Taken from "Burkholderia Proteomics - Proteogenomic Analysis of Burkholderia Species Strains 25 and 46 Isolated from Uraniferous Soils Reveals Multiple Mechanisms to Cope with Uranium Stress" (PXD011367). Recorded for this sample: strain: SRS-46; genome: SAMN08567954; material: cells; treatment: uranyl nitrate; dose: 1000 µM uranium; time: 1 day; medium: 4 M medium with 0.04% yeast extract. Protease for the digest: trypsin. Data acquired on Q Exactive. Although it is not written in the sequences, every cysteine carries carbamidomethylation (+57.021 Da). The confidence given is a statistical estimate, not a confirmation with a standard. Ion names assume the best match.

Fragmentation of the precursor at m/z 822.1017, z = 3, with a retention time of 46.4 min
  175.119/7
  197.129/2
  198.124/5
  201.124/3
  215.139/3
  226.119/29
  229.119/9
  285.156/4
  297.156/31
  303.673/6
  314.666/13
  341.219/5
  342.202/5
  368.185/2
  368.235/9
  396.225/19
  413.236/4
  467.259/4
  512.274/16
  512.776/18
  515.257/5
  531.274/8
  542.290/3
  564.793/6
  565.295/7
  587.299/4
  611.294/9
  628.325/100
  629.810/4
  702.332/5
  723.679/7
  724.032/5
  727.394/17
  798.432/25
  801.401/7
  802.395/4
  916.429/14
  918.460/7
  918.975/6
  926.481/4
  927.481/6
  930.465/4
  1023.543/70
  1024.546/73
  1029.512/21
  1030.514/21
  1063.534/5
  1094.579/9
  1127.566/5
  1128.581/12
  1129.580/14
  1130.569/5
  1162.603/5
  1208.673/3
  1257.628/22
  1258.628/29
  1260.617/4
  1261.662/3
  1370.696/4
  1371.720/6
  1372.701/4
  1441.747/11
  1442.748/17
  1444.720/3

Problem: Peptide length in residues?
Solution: A total of 22 residues.

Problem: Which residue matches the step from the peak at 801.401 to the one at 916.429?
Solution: Peak-to-peak difference 115.028; matches aspartate (D), residue mass 115.027.

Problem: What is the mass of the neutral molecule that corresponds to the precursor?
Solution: 2463.283 Da; that is (m/z − 1.00728) times 3.

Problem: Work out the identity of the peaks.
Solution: y1 +R 175.119, y4 +PVC 531.274, y5 +P 628.325, y5++ 314.666, y6 +V 727.394, y7 +A 798.432, y8 +Q 926.481, y9 +P 1023.543, y9++ 512.274, y10 +A 1094.579, b6 702.332, b7 +V 801.401, b8 +D 916.429, b9 +L 1029.512, b9++ 515.257, b10 +V 1128.581, b10++ 564.793, b11 +E 1257.628, b12 +I 1370.696, b13 +A 1441.747, y5-NH3 611.294, b2-H2O 198.124, int VP 197.129, int LD-CO 201.124, int PQ 226.119, int LD 229.119, int APQ 297.156, int LVE 342.202, int PQAV 396.225, y9++ isotope 512.776, b10++ isotope 565.295, y9 isotope 1024.546, b9 isotope 1030.514, b10 isotope 1129.580, b11 isotope 1258.628, b13 isotope 1442.748

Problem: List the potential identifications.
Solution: KSEELDVDLVEIAPQAVPPVCR, probability 99%